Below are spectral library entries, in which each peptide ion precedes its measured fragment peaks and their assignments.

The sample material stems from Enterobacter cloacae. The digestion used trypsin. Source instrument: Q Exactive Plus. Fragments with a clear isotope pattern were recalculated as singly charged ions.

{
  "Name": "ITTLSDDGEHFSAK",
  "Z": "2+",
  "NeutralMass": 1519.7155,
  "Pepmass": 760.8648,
  "ms2": [[110.072,4,"imm. H"],[129.103,6,"y1-H2O"],[130.066,2],[130.087,4,"y1-NH3"],[136.076,6],[142.123,6],[145.061,2],[147.113,6,"y1"],[159.091,4],[169.133,2],[175.107,2,"int TT-CO"],[175.120,3],[185.093,6,"int TT-H2O"],[187.144,38,"a2"],[197.129,15,"b2-H2O"],[203.103,4,"int TT"],[215.140,25,"b2"],[218.151,4,"y2"],[246.155,2],[254.150,2],[280.167,11],[286.093,2],[298.177,44,"b3-H2O"],[299.062,4],[301.062,2],[305.182,7,"y3"],[316.188,5,"b3"],[411.264,3,"b4-H2O"],[452.252,7,"y4"],[538.232,2],[558.240,2],[560.279,17],[589.312,10,"y5"],[594.274,3,"y11-H2O(2+)"],[641.216,3],[659.343,6],[678.302,3],[686.311,7],[718.370,4],[742.847,2],[775.374,19,"y7"],[788.275,6],[822.408,2],[857.306,2],[890.403,15,"y8"],[938.398,2],[946.345,2],[988.427,3],[1005.426,24,"y9"],[1007.468,2],[1041.420,2],[1074.442,3,"y10-H2O"],[1092.459,100,"y10"],[1179.567,3],[1187.535,2,"y11-H2O"],[1205.552,42,"y11"],[1244.522,3],[1288.575,11,"y12-H2O"],[1306.590,41,"y12"],[1308.577,4],[1407.600,5],[1407.637,12,"y13"],[1408.623,2],[1520.709,39]]
}
Conf.: very high, 99%

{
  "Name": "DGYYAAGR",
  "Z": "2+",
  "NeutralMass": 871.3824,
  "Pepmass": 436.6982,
  "ms2": [[70.066,2],[70.230,1],[72.082,24],[84.081,2],[86.097,3],[88.040,3,"a1"],[110.072,3],[112.088,1,"imm. R-NH3"],[127.051,1],[129.103,3],[130.087,1],[136.076,100,"imm. Y"],[145.061,4,"a2"],[147.113,2],[158.093,3,"y1-NH3"],[173.056,3,"b2"],[175.119,6,"y1"],[193.097,2],[197.093,2],[207.113,1,"int YA-CO"],[214.119,4],[215.115,2,"y2-NH3"],[232.141,3,"y2"],[235.108,2,"int YA"],[261.156,5],[286.151,3,"y3-NH3"],[290.114,3],[299.140,4,"int YY-CO"],[300.155,1],[303.178,13,"y3"],[322.188,1],[327.134,1,"int YY"],[336.120,7,"b3"],[357.190,1,"y4-NH3"],[360.225,2],[362.165,2],[374.216,37,"y4"],[414.195,1],[473.309,3],[537.279,55,"y5"],[588.335,2],[659.374,4],[700.344,5,"y6"],[773.419,3]]
}
Conf.: very high, 99%

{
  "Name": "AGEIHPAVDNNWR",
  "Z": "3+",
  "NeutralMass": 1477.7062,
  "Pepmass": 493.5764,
  "ms2": [[102.056,24,"imm. E"],[110.072,48,"imm. H"],[129.066,16,"b2"],[129.103,17],[130.066,23],[136.076,7],[159.092,18,"imm. W"],[169.098,7],[169.134,16],[175.120,24,"y1"],[181.061,7],[197.129,14],[204.135,6],[209.056,7],[215.140,14],[226.083,16],[235.120,10],[243.134,9],[245.077,8],[251.152,8],[259.094,7],[316.178,9],[338.099,10],[355.125,12],[359.168,19],[380.192,9,"int EIH"],[383.194,7,"int PAVD"],[405.177,18],[409.221,10],[417.226,11],[423.188,11],[435.237,13],[437.214,15,"int GEIH"],[443.189,11,"int VDNN"],[460.216,45],[473.292,42],[476.289,7],[544.311,10],[559.284,47],[587.319,11],[589.285,16,"y4"],[604.344,8],[630.324,29],[646.330,7],[668.412,10],[669.415,33],[704.328,20],[704.847,6],[717.434,8],[741.357,11],[757.378,9],[759.365,14],[760.432,8],[775.394,27],[803.379,8,"y6"],[852.386,8],[870.396,30],[874.432,10],[888.408,14],[943.572,31],[954.451,10,"y8-NH3"],[971.472,100,"y8"],[1090.518,12,"y9-H2O"],[1108.531,11,"y9"]]
}
Conf.: very high, 99%

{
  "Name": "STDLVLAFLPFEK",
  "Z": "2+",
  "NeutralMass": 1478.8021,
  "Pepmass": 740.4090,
  "ms2": [[120.081,13,"imm. F"],[127.087,14],[129.103,6,"y1-H2O"],[136.076,14],[147.113,6,"y1"],[159.092,18],[167.056,6],[171.077,9,"b2-H2O"],[175.120,10],[183.150,11,"int LP-CO"],[187.145,5],[189.088,6,"b2"],[199.181,9],[201.124,12,"int DL-CO"],[211.145,10,"int LP"],[212.104,7],[213.160,5,"int LV"],[227.176,7],[229.118,9,"int DL"],[243.110,8],[245.130,7,"int PF"],[258.146,7,"y2-H2O"],[276.157,8,"y2"],[278.115,6],[286.104,23,"b3-H2O"],[299.063,24],[304.115,50,"b3"],[306.110,14],[328.191,5,"int DLV"],[332.198,9,"int LAF"],[340.162,10],[359.030,13],[374.173,19,"int PFE"],[389.203,16,"a4"],[415.038,7],[417.200,27,"b4"],[419.195,10],[458.309,11],[476.214,12],[498.256,10,"b5-H2O"],[516.269,8,"b5"],[520.279,100,"y4"],[526.244,7],[571.395,6],[605.307,26],[633.361,14,"y5"],[672.444,19],[692.339,6],[743.481,33],[775.412,13],[780.433,18,"y6"],[805.422,6],[808.435,10],[851.468,30,"y7"],[890.439,12],[897.553,6],[914.583,12],[964.552,51,"y8"],[977.481,6],[994.515,8],[1060.545,18],[1063.625,17,"y9"],[1180.777,6],[1223.793,10]]
}
Conf.: very high, 99%

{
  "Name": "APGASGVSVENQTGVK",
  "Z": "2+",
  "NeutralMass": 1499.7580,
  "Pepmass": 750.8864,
  "ms2": [[110.071,6],[124.792,5],[129.102,22,"y1-H2O"],[130.087,12,"y1-NH3"],[130.256,5],[136.076,9],[139.009,6],[141.103,17,"a2"],[144.855,6],[147.113,22,"y1"],[155.082,7,"int PG"],[169.098,14,"b2"],[175.120,5],[226.119,33,"b3"],[251.139,6],[258.110,6],[269.163,11,"a4"],[295.142,17],[297.157,18,"b4"],[303.204,10,"y3"],[370.173,6,"int PGASG"],[454.230,13],[469.243,10,"int PGASGV"],[646.347,9,"y6"],[688.841,15],[697.334,7],[706.364,7,"y15-H2O(2+)"],[706.859,8,"y15-NH3(2+)"],[730.390,8],[733.369,8],[775.393,16,"y7"],[940.458,19],[961.493,64,"y9"],[1117.577,19,"y11"],[1132.440,7],[1204.607,43,"y12"],[1332.654,19,"y14"],[1333.675,8],[1394.690,36],[1429.728,38,"y15"],[1499.749,100]]
}
Conf.: very high, 99%